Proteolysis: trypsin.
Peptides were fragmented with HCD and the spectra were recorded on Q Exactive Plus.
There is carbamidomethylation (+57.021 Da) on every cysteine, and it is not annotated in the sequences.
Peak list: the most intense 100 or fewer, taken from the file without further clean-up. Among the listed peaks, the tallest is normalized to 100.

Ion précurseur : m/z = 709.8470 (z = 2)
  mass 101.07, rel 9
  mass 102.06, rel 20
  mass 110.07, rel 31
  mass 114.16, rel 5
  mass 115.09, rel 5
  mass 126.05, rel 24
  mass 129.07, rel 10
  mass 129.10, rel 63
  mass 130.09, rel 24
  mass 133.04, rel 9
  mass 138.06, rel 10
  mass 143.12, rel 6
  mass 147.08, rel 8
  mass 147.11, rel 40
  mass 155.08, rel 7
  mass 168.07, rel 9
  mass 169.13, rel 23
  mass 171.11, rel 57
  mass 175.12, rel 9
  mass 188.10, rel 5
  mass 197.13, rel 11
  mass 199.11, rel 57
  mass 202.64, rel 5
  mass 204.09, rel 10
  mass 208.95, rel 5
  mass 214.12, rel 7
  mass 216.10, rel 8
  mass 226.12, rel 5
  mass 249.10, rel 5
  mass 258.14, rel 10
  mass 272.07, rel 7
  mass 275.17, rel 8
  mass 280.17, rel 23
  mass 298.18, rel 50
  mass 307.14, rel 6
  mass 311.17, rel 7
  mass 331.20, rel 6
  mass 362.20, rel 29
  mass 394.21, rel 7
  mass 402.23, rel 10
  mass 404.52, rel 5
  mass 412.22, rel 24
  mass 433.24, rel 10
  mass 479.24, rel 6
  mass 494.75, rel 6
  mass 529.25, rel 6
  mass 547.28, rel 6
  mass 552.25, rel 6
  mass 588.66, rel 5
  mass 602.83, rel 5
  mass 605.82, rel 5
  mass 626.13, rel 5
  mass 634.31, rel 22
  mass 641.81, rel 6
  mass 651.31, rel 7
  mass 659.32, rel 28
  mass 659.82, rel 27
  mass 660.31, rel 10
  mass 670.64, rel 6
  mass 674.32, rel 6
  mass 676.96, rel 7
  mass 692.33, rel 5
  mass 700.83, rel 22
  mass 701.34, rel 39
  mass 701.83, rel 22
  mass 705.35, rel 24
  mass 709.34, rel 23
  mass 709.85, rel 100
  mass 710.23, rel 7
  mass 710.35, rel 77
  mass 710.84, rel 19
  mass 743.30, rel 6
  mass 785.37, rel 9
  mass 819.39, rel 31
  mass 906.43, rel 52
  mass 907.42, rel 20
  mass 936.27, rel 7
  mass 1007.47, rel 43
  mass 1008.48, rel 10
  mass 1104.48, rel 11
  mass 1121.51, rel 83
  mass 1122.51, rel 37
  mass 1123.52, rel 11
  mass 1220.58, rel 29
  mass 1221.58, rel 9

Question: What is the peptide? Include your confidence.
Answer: TPVNTSNASNASQK (confidence 99%)

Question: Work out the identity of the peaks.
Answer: 101.07: immonium Q, 129.10: y1-18, 130.09: y1-17, 147.11: y1, 169.13: int. PV-28, 171.11: a2, 197.13: int. PV, 199.11: b2, 214.12: int. VN, 216.10: int. NT, 258.14: y2-17, 275.17: y2, 280.17: b3-18, 298.18: b3, 311.17: int. PVN, 362.20: y3, 394.21: b4-18, 412.22: b4, 433.24: y4, 547.28: y5, 552.25: y11-18(2+), 634.31: y6, 659.32: y13(2+), 659.82: y13(2+) 13C, 700.83: parent-18(2+), 701.34: parent-17(2+), 701.83: parent-17(2+) 13C, 705.35: y7, 709.85: parent(2+), 710.35: parent(2+) 13C, 785.37: b8, 819.39: y8, 906.43: y9, 1007.47: y10, 1008.48: y10 13C, 1104.48: y11-17, 1121.51: y11, 1122.51: y11 13C, 1123.52: y11 13C2, 1220.58: y12, 1221.58: y12 13C

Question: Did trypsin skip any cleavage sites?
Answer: The peptide contains none.

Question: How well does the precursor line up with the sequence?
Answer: The calculated m/z comes out at 709.8471, for an error of -0.2 ppm.

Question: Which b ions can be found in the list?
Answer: b2, b3, b4 and b8.